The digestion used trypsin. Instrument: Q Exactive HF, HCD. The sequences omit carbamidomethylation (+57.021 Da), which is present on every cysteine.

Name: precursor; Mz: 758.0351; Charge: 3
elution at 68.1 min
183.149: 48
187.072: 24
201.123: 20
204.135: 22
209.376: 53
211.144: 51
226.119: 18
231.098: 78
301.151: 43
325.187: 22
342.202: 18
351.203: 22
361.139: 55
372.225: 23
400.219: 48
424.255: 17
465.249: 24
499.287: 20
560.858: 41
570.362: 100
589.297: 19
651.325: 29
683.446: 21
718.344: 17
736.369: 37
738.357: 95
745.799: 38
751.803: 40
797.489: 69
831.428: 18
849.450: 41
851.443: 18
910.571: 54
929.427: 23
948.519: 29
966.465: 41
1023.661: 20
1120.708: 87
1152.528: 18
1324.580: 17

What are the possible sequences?
SPLYQFLVGDGEDISWNFGK [0.98]

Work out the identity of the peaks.
204.135 [y2]; 351.203 [y3]; 465.249 [y4]; 651.325 [y5]; 738.357 [y6]; 851.443 [y7]; 966.465 [y8]; 1152.528 [y10]; 1324.580 [y12]; 589.297 [b5]; 736.369 [b6]; 849.450 [b7]; 948.519 [b8]
Probably mixed in: VSNVVFMGMGEPLLNLPQVVK, 3+, precursor 757.75. Ions: 301.151 [b3]; 400.219 [b4]; 499.287 [b5]; 570.362 [y5]; 683.446 [y6]; 797.489 [y7]; 910.571 [y8]; 1023.661 [y9]; 1120.708 [y10]